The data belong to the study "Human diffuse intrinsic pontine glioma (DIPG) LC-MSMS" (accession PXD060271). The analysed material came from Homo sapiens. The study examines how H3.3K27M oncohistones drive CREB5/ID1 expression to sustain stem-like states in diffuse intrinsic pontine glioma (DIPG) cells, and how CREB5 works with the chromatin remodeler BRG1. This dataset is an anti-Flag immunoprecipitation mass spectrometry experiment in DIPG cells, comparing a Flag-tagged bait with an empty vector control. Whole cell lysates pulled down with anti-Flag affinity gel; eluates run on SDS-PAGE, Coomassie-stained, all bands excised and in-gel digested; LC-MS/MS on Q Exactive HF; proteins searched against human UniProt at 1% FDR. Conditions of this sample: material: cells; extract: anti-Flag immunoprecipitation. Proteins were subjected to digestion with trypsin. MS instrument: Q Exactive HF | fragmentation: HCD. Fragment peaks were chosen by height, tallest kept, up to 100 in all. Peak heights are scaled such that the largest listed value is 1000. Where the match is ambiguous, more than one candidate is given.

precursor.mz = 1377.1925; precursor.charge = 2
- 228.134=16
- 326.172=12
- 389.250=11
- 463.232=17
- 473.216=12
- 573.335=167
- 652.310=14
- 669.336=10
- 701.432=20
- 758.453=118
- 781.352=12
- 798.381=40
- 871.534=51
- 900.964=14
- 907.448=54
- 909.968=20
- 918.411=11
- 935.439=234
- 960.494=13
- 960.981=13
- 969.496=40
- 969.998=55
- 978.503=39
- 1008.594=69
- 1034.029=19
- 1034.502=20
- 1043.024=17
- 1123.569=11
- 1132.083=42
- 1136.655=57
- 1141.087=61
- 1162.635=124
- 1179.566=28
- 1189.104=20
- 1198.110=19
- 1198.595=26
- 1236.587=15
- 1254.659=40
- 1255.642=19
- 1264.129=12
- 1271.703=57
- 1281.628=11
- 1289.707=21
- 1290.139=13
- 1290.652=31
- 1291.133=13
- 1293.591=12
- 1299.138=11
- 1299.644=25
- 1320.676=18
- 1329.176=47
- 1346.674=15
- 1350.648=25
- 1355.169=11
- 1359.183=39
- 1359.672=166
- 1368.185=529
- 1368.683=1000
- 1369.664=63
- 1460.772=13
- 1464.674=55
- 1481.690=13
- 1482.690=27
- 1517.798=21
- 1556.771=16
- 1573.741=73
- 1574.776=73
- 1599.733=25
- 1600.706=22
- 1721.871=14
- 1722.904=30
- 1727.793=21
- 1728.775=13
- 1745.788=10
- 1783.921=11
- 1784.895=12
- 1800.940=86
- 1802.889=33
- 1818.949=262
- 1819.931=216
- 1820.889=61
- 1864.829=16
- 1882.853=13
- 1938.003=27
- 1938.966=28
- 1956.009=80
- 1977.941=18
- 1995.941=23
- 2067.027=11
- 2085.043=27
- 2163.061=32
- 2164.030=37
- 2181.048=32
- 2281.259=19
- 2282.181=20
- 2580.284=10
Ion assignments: {"b3": 228.134, "internal PVE": 326.172, "y3": 389.250, "internal PVEH": 463.232, "b5": 473.216, "y5": 573.335, "b7-NH3": 652.310, "b7": 669.336, "y6": 701.432, "y7": 758.453, "b8-NH3": 781.352, "b8": 798.381, "y8": 871.534, "y17-H2O^2": 900.964, "a9": 907.448, "y17^2": 909.968, "b9-NH3": 918.411, "b9": 935.439, "y18-H2O^2": 969.496, "y18-NH3^2": 969.998, "y18^2": 978.503, "y9": 1008.594, "y19-H2O^2": 1034.029, "y19-NH3^2": 1034.502, "y19^2": 1043.024, "y21-H2O^2": 1132.083, "y10": 1136.655, "y21^2": 1141.087, "b11": 1179.566, "y22-H2O^2": 1189.104, "y22^2": 1198.110, "b12": 1236.587, "y11-H2O": 1271.703, "b25-NH3^2": 1281.628, "y11": 1289.707, "b25^2": 1290.139, "y24-NH3^2": 1290.652, "b13": 1293.591, "y24^2": 1299.138, "y24^2 13C": 1299.644, "b14": 1350.648, "p-H2O^2": 1368.185, "p-NH3^2": 1368.683, "y13": 1460.772, "b15": 1464.674, "y14": 1517.798, "b16-H2O": 1599.733, "b16-NH3": 1600.706, "y16": 1721.871, "b17-H2O": 1727.793, "b17-NH3": 1728.775, "b17": 1745.788, "y17-H2O": 1800.940, "y17": 1818.949, "b18-H2O": 1864.829, "b18": 1882.853, "y18-H2O": 1938.003, "y18-NH3": 1938.966, "y18": 1956.009, "b19-H2O": 1977.941, "b19": 1995.941, "y19-H2O": 2067.027, "y19": 2085.043, "b21-H2O": 2163.061, "b21-NH3": 2164.030, "b21": 2181.048, "y24-NH3": 2580.284}
Best candidate: GVAMNPVEHPFGGGNH[Oxidation]QHIGKPSTIR, 0.99
Mods: oxidation on H16 | Chemical formula: C119H185N39O35S | Precursor error: +3.2 ppm | Backbone bonds with an ion: 21 of 25 | Source protein: Large ribosomal subunit protein uL2 (RPL8, P62917) | Residues the ladder does not order: G1-V2, P6-V7, P22-S23, T24-I25